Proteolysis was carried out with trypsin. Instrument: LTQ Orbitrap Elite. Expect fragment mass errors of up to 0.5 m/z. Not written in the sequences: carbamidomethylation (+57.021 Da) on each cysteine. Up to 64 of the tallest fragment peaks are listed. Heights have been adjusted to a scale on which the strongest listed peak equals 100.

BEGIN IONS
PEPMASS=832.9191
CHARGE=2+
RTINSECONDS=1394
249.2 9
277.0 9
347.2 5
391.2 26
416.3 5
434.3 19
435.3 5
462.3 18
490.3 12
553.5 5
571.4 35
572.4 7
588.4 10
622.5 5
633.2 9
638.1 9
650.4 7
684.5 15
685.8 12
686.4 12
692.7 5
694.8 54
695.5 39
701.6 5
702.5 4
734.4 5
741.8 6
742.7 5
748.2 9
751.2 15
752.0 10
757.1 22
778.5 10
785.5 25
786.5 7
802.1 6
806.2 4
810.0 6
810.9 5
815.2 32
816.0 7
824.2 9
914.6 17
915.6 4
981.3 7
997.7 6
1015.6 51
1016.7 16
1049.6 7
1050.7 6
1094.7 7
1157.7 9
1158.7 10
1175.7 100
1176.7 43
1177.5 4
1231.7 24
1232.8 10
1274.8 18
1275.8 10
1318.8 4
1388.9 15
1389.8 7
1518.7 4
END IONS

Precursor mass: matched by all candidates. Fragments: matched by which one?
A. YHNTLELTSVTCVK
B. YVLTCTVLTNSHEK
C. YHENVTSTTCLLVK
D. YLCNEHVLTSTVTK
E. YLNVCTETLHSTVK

Choose E, YLNVCTETLHSTVK. b and y ions matched: 3 for A, 5 for B, 3 for C, 7 for D and 23 for E.

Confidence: 0.99
Interpreted peaks: 347.2 is y3, 434.3 is y4, 571.4 is y5, 684.5 is y6, 785.5 is y7, 914.6 is y8, 1015.6 is y9, 1175.7 is y10, 588.4 is y10(2+), 1274.8 is y11, 638.1 is y11(2+), 1388.9 is y12, 694.8 is y12(2+), 391.2 is b3, 490.3 is b4, 650.4 is b5, 1094.7 is b9, 1231.7 is b10, 1318.8 is b11, 1518.7 is b13, 416.3 is y4-H2O, 553.5 is y5-H2O, 997.7 is y9-H2O, 1157.7 is y10-H2O, 633.2 is b5-NH3, 734.4 is b6-NH3, 249.2 is a2, 462.3 is a4, 622.5 is a5, 824.2 is prec-H2O(2+), 435.3 is y4 M+1, 572.4 is y5 M+1, 786.5 is y7 M+1, 915.6 is y8 M+1, 1016.7 is y9 M+1, 1176.7 is y10 M+1, 1232.8 is b10 M+1, 1275.8 is y11 M+1, 1389.8 is y12 M+1